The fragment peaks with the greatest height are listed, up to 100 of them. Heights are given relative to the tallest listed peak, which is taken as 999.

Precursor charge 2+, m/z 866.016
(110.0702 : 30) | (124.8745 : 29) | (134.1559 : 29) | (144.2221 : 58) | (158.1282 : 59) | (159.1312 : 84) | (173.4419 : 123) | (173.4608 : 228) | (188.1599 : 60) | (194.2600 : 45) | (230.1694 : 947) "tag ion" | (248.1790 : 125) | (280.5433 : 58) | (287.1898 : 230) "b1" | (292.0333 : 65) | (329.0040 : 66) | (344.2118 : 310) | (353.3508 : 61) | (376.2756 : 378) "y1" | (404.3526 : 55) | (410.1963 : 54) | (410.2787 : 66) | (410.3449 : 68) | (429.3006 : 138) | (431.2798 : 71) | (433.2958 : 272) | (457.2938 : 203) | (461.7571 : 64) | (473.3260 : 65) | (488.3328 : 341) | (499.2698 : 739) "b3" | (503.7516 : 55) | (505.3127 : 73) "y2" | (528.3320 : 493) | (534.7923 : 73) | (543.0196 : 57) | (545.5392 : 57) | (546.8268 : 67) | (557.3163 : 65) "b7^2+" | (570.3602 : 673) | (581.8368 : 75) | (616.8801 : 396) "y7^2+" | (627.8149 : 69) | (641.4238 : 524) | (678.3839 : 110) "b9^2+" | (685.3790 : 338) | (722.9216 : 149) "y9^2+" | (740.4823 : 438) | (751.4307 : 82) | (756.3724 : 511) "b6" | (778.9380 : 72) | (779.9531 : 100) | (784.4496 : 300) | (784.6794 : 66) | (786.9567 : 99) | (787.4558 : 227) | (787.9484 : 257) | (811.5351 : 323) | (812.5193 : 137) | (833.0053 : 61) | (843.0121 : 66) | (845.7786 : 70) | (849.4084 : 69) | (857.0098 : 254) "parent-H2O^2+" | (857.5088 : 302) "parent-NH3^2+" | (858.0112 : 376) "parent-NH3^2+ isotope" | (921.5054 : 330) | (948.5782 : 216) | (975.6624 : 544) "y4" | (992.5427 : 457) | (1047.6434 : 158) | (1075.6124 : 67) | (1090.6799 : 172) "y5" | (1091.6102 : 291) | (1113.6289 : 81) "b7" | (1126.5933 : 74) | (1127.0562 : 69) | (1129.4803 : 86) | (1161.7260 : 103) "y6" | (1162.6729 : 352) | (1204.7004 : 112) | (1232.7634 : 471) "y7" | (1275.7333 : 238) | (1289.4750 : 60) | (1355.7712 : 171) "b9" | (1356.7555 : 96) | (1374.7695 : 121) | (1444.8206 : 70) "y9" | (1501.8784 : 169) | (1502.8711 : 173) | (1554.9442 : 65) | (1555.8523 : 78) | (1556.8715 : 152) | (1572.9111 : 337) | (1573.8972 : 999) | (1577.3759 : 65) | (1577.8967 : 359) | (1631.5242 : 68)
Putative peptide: (tmt)-GPDAADK(tmt)LEK(tmt)
Probability: 99%
Also possible: -
Calculated mass: 1730.0183 Da | Intensity explained: 32% | Bond coverage: 8 of 9 | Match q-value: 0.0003 | Stretches of unproven order: P2-D3

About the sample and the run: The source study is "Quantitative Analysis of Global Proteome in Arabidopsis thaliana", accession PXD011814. Taxonomy: Arabidopsis thaliana. Proteins were digested with trypsin. Acquisition details: instrument Q Exactive, fragmentation HCD.